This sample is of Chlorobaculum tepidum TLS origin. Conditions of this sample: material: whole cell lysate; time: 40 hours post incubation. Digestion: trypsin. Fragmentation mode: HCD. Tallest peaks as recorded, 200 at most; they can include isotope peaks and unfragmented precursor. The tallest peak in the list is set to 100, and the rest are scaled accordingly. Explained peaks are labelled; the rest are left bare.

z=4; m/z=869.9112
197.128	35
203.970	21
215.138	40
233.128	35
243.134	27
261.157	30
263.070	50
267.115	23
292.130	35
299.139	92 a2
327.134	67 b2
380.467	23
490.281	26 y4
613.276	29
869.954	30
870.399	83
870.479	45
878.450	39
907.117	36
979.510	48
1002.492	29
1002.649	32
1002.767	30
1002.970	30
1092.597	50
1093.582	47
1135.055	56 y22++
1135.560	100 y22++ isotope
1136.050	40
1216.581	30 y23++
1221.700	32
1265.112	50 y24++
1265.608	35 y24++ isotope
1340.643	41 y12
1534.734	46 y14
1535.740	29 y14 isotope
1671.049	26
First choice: YYVLDM[Oxidation]FPYPSGSGLHVGHLEGYTATDIMAR, good, 90%
Theoretical neutral mass: 3475.6217 Da | Precursor mass error: -1.7 ppm | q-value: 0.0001 | From protein: Leucine--tRNA ligase (leuS, Q8KBY2) | Protein positions: 33-63 | Taxon: Chlorobaculum tepidum | Stretches of unproven order: V3-F7, P10-V17, G18-H19, L20-D27, I28-R31